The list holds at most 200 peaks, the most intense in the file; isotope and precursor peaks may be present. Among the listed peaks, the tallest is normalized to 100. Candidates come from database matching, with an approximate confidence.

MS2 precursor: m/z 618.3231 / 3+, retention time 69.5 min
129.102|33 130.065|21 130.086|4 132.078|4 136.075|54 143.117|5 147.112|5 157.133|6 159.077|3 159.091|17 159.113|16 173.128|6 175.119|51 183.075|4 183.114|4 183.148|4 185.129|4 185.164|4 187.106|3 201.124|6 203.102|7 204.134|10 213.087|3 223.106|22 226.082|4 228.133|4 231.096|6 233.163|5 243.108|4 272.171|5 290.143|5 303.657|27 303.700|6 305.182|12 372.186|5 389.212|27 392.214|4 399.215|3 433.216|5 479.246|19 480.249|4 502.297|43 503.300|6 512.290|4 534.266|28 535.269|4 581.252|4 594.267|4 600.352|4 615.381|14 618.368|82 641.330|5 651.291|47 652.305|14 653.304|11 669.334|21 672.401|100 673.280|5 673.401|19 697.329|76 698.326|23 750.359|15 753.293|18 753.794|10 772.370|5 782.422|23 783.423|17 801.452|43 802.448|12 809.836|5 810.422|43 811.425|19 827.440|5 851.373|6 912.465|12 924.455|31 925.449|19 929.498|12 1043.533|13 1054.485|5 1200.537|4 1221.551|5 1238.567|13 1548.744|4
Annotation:
y1 +R 175.119
y2 +D 290.143
y3 +V 389.212
y4 +I 502.297
y5 +L 615.381
y6 +G 672.401
y7 +E 801.452
y8 +Q 929.498
y9 +N 1043.533
b3 +RFE 433.216
b4 +T 534.266
b5 +Y 697.329
b6 +L 810.422
b7 +N 924.455
b10 +QEG 1238.567
b13++ +LIV 782.422
y3-NH3 372.186
y7-H2O++ 392.214
y8-NH3 912.465
b10-NH3 1221.551
a5 669.334
int(ET-CO) 203.102
int(ET-H2O) 213.087
int(LN) 228.133
int(ET) 231.096
int(NQ) 243.108
immonium Y 136.075
y4 isotope 503.300
b4 isotope 535.269
y6 isotope 673.401
b5 isotope 698.326
y7 isotope 802.448
b6 isotope 811.425
Rank 1: RFETYLNQEGLIVDR - 0.99
PTMs: none
Mass error: -0.2 ppm
Matched intensity: 57%
Bonds covered: 12 of 14
Protein match: Glycerol dehydrogenase (IGS65_005450, A0AAX1K524)
Protein positions: 46-60
Species: Streptococcus mutans
Observed mass: 1851.947 Da
Residues the ladder does not order: R1-E3

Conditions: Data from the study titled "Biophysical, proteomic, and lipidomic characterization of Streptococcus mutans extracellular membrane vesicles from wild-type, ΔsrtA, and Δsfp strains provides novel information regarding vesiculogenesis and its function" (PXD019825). Sample species: Streptococcus mutans serotype C. The sample: material: cytoplasmic membrane; medium: Terleckyj defined medium; genotype: wild type. The digestion used trypsin. Instrument = Q Exactive HF.